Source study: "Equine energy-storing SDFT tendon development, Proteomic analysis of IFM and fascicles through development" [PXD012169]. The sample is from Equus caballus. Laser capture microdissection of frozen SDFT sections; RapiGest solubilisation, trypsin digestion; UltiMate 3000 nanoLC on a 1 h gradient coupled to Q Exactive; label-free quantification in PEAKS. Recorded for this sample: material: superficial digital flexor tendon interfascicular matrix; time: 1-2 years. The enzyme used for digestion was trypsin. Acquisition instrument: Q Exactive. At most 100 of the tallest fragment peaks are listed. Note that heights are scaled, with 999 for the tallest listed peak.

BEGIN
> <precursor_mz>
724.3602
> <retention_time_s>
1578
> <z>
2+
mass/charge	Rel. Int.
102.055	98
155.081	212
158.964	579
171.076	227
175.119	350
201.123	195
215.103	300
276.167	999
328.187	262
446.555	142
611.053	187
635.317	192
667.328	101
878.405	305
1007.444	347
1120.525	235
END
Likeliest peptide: VDILENEIMDTR - confident
Mods: none
Elemental formula: C60H102N16O23S
Calculated monoisotopic mass: 1446.7024 Da
Precursor mass error: +2.3 ppm
Matched intensity: 67%
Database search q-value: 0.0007
Protein match: Glutathione S-transferase (F6Z2I7)
Taxon: Equus caballus
Measured neutral mass: 1446.706 Da
Residues whose order the peaks leave open: V1-D2, N6-E7, I8-D10
Peaks accounted for:
175.12  y1
276.17  y2
635.32  y5
878.41  y7
1007.44  y8
1120.53  y9
215.10  b2
328.19  b3
667.33  b6-NH3
102.06  imm(E)